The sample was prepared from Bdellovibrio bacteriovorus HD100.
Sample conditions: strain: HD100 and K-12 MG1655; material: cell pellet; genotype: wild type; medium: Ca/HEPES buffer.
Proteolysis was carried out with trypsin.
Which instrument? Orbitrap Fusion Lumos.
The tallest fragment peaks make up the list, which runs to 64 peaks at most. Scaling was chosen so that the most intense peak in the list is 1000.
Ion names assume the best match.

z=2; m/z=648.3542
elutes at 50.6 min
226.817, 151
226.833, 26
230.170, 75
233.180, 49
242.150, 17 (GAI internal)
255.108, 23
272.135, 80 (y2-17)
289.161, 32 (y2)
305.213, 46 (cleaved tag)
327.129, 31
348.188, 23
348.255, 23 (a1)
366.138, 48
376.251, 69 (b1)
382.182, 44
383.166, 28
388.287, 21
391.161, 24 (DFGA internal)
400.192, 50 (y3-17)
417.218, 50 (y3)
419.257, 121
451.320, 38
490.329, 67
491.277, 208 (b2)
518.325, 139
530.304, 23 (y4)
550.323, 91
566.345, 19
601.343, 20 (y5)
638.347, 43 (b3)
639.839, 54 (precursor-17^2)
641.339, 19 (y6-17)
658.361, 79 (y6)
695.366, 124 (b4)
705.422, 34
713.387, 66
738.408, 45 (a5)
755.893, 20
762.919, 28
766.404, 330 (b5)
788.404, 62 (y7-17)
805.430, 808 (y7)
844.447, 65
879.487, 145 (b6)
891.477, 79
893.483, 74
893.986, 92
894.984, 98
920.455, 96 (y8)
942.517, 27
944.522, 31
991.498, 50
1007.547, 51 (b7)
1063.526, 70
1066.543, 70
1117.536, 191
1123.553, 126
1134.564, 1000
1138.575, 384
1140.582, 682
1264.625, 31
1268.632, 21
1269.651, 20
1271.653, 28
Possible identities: {"(+304.21)-ADFGAIQNR": "99%"}
Molecular formula: C50[13C]7H91N15[15N]2O17; Theoretical neutral mass: 1294.6954 Da; Precursor mass error: -1.2 ppm; Bonds covered: 7 of 8; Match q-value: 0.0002; Protein match: Flagellin (flaA, Q6MQQ2); Organism: Bdellovibrio bacteriovorus; Observed mass: 1294.694 Da